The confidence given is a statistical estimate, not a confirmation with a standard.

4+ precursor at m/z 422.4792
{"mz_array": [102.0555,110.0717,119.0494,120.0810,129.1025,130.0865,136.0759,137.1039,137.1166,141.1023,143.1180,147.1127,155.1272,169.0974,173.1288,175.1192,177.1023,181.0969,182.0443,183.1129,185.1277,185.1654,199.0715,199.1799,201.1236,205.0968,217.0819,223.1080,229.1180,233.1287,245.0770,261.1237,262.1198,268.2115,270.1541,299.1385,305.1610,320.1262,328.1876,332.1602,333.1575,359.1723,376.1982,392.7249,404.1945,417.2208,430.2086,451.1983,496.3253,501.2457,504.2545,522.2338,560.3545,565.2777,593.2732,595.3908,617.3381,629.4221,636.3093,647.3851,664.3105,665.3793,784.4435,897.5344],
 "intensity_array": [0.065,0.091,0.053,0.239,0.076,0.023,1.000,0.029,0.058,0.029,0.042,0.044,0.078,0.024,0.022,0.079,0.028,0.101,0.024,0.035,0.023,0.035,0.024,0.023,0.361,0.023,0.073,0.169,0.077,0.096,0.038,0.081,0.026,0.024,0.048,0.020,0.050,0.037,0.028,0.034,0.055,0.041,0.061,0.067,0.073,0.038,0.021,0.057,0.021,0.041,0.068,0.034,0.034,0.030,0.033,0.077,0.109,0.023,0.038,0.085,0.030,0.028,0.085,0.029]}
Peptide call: IN(deam)EGFDLLHSGKSIR [0.98]
Intensity explained: 28% | Backbone bonds with an ion: 7 of 14 | Observed mass: 1685.888 Da | Order not shown by the fragments: I1-N2, G4-L7, G11-I14
Peak identities: {"y1": 175.12, "y5": 560.35, "y6": 647.39, "y7": 784.44, "y7 2+": 392.72, "y8": 897.53, "y12 2+": 665.38, "b2": 229.12, "a2": 201.12, "internal GFD": 320.13, "E immonium": 102.06, "H immonium": 110.07, "F immonium": 120.08}

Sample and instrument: The sample was obtained from Homo sapiens. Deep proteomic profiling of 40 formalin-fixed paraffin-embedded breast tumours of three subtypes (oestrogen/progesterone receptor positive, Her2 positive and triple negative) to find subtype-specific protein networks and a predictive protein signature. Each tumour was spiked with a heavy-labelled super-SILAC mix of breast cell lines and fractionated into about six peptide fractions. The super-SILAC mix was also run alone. Conditions of this sample: material: breast tumour tissue (FFPE) spiked with super-SILAC mix. Protein digestion was performed with trypsin. The experiment used HCD for fragmentation.